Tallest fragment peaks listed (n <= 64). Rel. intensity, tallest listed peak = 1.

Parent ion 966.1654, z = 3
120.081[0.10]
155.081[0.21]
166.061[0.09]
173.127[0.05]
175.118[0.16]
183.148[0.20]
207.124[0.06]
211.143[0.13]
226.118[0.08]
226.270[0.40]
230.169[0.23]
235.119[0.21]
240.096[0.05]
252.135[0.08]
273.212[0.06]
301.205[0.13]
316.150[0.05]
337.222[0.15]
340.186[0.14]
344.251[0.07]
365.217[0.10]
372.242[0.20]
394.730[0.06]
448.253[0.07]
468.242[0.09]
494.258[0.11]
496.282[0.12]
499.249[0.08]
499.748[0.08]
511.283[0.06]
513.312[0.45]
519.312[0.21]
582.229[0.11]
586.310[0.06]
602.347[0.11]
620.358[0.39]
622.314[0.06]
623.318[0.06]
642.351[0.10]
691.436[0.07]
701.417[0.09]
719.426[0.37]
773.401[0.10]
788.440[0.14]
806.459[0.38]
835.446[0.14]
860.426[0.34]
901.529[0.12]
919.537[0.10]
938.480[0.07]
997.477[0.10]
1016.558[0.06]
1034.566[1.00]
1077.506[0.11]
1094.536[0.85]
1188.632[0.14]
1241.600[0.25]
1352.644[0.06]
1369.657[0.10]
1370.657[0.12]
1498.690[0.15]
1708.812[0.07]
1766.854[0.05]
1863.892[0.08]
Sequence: (+229.16)-AAFTVSLDPGPLEQFPHSMEPQLR
Certainty: confident
Elemental formula: C128[13C]4H203N32[15N]O38S; Calculated mass: 2895.4792 Da; Precursor error: -1.7 ppm; Matched intensity: 85%; Source protein: mRNA turnover protein 4 homolog (MRTO4, Q9UKD2); Organism: Homo sapiens; Measured neutral mass: 2895.474 Da; Order not fixed by the main ion series: P9-G10, P11-L12, P21-L23
Annotated peaks: 175.12 y1; 513.31 y4; 642.35 y5; 773.40 y6; 860.43 y7; 997.48 y8; 499.25 y8 2+; 1094.54 y9; 1241.60 y10; 1369.66 y11; 1498.69 y12; 301.21 b1; 372.24 b2; 519.31 b3; 620.36 b4; 719.43 b5; 806.46 b6; 919.54 b7; 1034.57 b8; 1188.63 b10; 496.28 y4-NH3; 1077.51 y9-NH3; 1352.64 y11-NH3; 602.35 b4-H2O; 701.42 b5-H2O; 788.44 b6-H2O; 901.53 b7-H2O; 1016.56 b8-H2O; 273.21 a1; 344.25 a2; 155.08 internal PG; 183.15 internal PL-CO; 207.12 internal PH-CO; 211.14 internal PL; 226.12 internal PQ; 235.12 internal PH; 252.14 internal PGP; 316.15 internal SLD; 340.19 internal PLE; 365.22 internal PGPL; 468.24 internal PLEQ; 494.26 internal PGPLE; 582.23 internal PHSME; 622.31 internal PGPLEQ; 120.08 F immonium; 230.17 whole tag; 499.75 y8 2+ isotope; 1370.66 y11 isotope

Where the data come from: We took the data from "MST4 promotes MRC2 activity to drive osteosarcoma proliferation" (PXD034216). The biological source of the sample is Homo sapiens. Recorded for this sample: strain: SaOS-2; material: osteosarcoma cells; tmt mix: MST4 overexpression and empty vector control, three replicates each. Digestion was done with trypsin. MS2 spectra: HCD, acquired on Orbitrap Fusion.